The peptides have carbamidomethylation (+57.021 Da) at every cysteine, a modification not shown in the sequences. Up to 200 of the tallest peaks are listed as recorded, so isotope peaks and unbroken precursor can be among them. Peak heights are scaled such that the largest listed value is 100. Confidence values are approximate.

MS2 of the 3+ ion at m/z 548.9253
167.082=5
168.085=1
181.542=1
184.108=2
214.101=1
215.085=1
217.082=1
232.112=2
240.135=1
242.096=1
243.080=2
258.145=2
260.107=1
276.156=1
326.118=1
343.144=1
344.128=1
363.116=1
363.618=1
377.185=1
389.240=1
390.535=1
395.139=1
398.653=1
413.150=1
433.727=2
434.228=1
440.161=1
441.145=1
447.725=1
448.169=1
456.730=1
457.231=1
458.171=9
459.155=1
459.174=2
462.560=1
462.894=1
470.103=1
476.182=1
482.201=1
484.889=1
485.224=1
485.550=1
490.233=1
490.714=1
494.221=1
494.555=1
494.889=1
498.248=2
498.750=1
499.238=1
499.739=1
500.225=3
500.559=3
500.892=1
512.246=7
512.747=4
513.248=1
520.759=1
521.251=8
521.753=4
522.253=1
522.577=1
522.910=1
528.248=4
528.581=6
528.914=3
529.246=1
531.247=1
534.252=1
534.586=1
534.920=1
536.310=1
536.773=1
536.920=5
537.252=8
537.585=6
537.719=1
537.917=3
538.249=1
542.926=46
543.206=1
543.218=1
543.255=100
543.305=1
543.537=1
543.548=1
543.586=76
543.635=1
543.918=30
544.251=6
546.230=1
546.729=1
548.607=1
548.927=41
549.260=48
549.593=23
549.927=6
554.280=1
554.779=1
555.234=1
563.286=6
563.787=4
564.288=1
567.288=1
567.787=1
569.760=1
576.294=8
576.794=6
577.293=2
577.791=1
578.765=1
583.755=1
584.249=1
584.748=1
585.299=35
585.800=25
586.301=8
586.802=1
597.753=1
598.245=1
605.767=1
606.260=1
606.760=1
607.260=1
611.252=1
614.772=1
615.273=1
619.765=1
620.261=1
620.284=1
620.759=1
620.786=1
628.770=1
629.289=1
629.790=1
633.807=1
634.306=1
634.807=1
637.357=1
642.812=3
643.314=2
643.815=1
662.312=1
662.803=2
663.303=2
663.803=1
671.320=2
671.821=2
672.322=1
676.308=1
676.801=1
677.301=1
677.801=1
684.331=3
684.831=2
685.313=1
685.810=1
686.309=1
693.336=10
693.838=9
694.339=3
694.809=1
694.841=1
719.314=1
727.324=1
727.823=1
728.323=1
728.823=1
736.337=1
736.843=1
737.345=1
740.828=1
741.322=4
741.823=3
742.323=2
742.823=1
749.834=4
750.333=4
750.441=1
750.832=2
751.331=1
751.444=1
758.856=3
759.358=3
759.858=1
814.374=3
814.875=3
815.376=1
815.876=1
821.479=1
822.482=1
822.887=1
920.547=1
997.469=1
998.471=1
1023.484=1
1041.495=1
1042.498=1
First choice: QMTDPNVALTFLEK + a calcium ion in place of two protons (+37.947 Da) (site open)
ID confidence: 40%
Other possibilities: none of these - 60%
Precursor neutral mass: 1643.754 Da
Peaks accounted for: a2 at 232.112, b2-H2O at 242.096, b2-NH3 at 243.080, y2-H2O at 258.145, b2 at 260.107, y2 at 276.156, b3-H2O at 343.144, b3-NH3 at 344.128, y3 at 389.240, y12+++ at 462.560, y12+++ 13C at 462.894, y4 at 536.310, parent-H2O+++ at 542.926, parent-NH3+++ at 543.255, parent+++ at 548.927, parent+++ 13C at 549.260, parent+++ 13C2 at 549.593, parent+++ 13C3 at 549.927, y11-H2O++ at 633.807, y11-H2O++ 13C at 634.306, y11-H2O++ 13C2 at 634.807, y5 at 637.357, y11++ at 642.812, y11++ 13C at 643.314, y11++ 13C2 at 643.815, y12-H2O++ at 684.331, y12-H2O++ 13C at 684.831, y12++ at 693.336, y12++ 13C at 693.838, y12++ 13C2 at 694.339, y12++ 13C3 at 694.841, y6 at 750.441, y6 13C at 751.444, y13++ at 758.856, y13++ 13C at 759.358, y13++ 13C2 at 759.858, y7 at 821.479, y7 13C at 822.482, parent++ at 822.887, y8 at 920.547

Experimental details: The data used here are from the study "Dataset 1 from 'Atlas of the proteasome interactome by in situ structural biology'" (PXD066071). In terms of species, the sample is from Homo sapiens. The digest was prepared with trypsin. Spectra were acquired on Orbitrap Eclipse.